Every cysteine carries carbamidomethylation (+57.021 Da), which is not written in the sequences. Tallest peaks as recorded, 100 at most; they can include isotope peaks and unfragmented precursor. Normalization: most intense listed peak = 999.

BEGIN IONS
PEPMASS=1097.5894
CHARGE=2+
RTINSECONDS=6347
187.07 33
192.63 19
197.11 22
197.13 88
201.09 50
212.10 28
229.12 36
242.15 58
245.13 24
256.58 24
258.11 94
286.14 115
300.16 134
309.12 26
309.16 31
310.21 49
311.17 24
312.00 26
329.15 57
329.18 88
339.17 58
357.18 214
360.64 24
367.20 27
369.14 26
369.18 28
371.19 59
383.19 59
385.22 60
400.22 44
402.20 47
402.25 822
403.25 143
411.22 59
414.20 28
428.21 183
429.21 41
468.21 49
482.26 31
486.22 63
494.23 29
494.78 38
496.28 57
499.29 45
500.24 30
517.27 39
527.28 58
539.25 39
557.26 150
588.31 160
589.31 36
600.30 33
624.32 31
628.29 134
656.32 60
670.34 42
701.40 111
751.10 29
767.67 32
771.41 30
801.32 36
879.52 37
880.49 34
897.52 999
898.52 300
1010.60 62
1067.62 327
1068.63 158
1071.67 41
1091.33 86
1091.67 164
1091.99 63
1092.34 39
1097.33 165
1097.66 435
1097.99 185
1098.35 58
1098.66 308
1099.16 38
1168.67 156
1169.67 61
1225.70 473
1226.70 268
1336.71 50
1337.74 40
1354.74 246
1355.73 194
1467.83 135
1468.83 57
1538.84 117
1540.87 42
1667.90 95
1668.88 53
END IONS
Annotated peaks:
y4	402.25
y5	517.27
y6	588.31
y7	701.40
y9	897.52
y10	1010.60
y11	1067.62
y12	1168.67
y13	1225.70
y14	1354.74
y15	1467.83
y16	1538.84
y17	1667.90
b3	242.15
b4	357.18
b5	428.21
b6	527.28
b7	656.32
y4-NH3	385.22
y9-NH3	880.49
y14-H2O	1336.71
b4-H2O	339.17
a4	329.18
a5	400.22
a6	499.29
internal AD	187.07
internal PV	197.13
internal EA	201.09
internal VE	229.12
internal ADA	258.11
internal VAD	286.14
internal AVE	300.16
internal IPV	310.21
internal AVEA	371.19
internal PVIAD	496.28
y4 isotope	403.25
y6 isotope	589.31
y9 isotope	898.52
y11 isotope	1068.63
y12 isotope	1169.67
y13 isotope	1226.70
y15 isotope	1468.83
Possible sequences: {"AVADAVEALEGTGIPVIADGGIR": 0.99}
Chemical formula: C95H160N26O33; Theoretical neutral mass: 2193.1641 Da; Matched intensity: 66%; Cleavages seen: 16 of 22; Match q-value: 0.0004; Measured neutral mass: 2193.164 Da; Cleavage: one end was not made by the enzyme; Order taken from the database: A1-A3, P15-V16, G20-R23

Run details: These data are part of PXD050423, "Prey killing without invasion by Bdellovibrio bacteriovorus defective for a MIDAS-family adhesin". Proteomics of empty E. coli prey bdelloplasts left after predation by a Bdellovibrio bacteriovorus mutant lacking the MIDAS adhesin gene bd0875. The aim was to show that predator proteins secreted during failed invasion remain in the dead prey. A single enriched sample was analysed. Conditions of this sample: organism: Escherichia coli prey with Bdellovibrio bacteriovorus predator; strain: B. bacteriovorus HD100 Δbd0875 on E. coli S17-1; material: empty bdelloplasts enriched by Percoll gradient; genotype: predator deletion of bd0875 (MIDAS adhesin). The peptides come from proteins digested with trypsin. Instrument: Q Exactive, HCD.